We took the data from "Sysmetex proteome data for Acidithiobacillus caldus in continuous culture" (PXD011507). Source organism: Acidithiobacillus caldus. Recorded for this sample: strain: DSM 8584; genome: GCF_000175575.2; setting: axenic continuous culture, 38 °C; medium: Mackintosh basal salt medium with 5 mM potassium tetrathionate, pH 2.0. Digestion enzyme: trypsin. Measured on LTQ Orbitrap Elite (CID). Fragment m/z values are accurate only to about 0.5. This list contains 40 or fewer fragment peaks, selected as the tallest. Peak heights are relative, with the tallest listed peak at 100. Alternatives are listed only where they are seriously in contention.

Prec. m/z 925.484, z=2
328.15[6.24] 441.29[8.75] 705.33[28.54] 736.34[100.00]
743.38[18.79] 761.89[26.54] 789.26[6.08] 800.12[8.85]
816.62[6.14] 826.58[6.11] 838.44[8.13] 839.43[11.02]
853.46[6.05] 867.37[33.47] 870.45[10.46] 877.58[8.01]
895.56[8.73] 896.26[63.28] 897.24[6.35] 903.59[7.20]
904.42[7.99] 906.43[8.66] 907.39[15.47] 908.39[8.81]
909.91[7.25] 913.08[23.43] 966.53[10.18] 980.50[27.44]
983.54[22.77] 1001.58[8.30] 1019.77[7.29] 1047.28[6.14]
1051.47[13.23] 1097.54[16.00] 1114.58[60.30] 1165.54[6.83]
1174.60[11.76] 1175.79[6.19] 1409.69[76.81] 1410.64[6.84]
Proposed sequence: VVELPFNALMPEAYTR, probability 99%
PTMs: none
Theoretical neutral mass: 1848.9444 Da
Measured neutral mass: 1848.953 Da
Peak identities:
b3	328.15
b4	441.29
y12++	705.33
y6	736.34
y13++	761.89
y14++	826.58
b8-NH3	853.46
y7	867.37
b8	870.45
b9-NH3	966.53
y8	980.50
b9	983.54
y9	1051.47
b10-NH3	1097.54
b10	1114.58
y10	1165.54
y12	1409.69
y12 13C	1410.64